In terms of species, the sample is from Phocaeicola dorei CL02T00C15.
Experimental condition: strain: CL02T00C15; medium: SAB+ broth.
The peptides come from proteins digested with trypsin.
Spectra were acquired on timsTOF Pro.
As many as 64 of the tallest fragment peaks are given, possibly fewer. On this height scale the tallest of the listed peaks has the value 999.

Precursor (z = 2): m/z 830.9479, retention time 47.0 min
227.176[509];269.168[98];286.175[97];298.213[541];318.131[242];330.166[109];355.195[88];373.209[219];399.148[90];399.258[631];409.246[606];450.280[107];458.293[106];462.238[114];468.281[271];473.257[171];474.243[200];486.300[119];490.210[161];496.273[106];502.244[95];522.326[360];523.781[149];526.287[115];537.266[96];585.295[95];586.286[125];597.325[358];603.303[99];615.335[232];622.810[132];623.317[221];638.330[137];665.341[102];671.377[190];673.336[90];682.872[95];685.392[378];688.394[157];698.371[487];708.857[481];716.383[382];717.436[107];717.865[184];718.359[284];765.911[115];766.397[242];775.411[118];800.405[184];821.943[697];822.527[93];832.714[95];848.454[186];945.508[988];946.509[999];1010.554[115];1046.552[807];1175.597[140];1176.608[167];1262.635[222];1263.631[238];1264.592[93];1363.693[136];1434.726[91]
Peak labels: [(409.246, "y3"), (522.326, "y4"), (685.392, "y5"), (848.454, "y6"), (945.508, "y7"), (473.257, "y7^2"), (1046.552, "y8"), (523.781, "y8^2"), (1175.597, "y9"), (1262.635, "y10"), (1363.693, "y11"), (1434.726, "y12"), (717.865, "y12^2"), (227.176, "b2"), (298.213, "b3"), (399.258, "b4"), (486.300, "b5"), (615.335, "b6"), (716.383, "b7"), (622.810, "y10-H2O^2"), (673.336, "y11-H2O^2"), (708.857, "y12-H2O^2"), (468.281, "b5-H2O"), (597.325, "b6-H2O"), (698.371, "b7-H2O"), (821.943, "precursor-H2O^2"), (286.175, "internal LAT"), (318.131, "internal TSE"), (373.209, "internal LATS"), (946.509, "y7+i"), (1176.608, "y9+i"), (1263.631, "y10+i")]
First choice: LLATSETPYYLYVK
Conf.: 99%
Other contenders: none found
PTMs: none
Calculated monoisotopic mass: 1659.8760 Da
Mass error: +3.2 ppm
Explained intensity: 73%
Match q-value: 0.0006
Precursor neutral mass: 1659.881 Da
Residues whose order the peaks leave open: Y12-K14